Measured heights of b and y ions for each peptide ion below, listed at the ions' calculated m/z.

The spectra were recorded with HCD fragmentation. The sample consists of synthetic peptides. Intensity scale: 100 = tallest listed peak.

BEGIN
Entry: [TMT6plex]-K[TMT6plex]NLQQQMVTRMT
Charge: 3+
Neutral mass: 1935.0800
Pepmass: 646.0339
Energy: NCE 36
m/z	intensité %	attribution
120.07	24	y1
251.11	7	y2
294.22	16	b1(2+)
351.24	49	b2(2+)
407.21	7	y3
407.78	42	b3(2+)
471.81	100	b4(2+)
508.25	18	y4
535.84	66	b5(2+)
599.87	92	b6(2+)
607.32	30	y5
665.39	69	b7(2+)
714.92	25	b8(2+)
738.36	24	y6
765.45	13	b9(2+)
866.42	26	y7
994.48	32	y8
1122.54	15	y9
END

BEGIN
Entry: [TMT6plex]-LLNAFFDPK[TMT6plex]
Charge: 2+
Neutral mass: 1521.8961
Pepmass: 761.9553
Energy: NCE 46
m/z	intensité %	attribution
343.25	66	b1
376.28	27	y1
456.34	23	b2
473.33	100	y2
570.38	31	b3
588.36	1	y3
641.42	13	b4
788.49	4	b5
1050.58	3	b7
END

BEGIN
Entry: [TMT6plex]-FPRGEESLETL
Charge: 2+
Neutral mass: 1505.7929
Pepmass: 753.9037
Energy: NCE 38
m/z	intensité %	attribution
132.10	14	y1
233.15	32	y2
377.24	25	b1
408.73	11	b5(2+)
473.25	21	b6(2+)
516.77	31	b7(2+)
517.26	8	y9(2+)
573.31	24	b8(2+)
630.39	4	b3
637.83	100	b9(2+)
687.41	1	b4
688.36	28	b10(2+)
816.46	2	b5
945.50	4	b6
1032.53	8	b7
1033.52	3	y9
1130.57	16	y10
1145.62	8	b8
1274.66	14	b9
END

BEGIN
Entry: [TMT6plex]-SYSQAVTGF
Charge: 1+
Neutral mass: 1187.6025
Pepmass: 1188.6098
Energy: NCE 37
m/z	intensité %	attribution
317.20	38	b1
480.27	28	b2
567.30	41	b3
695.36	100	b4
766.39	72	b5
865.46	20	b6
966.51	3	b7
1023.53	2	b8
END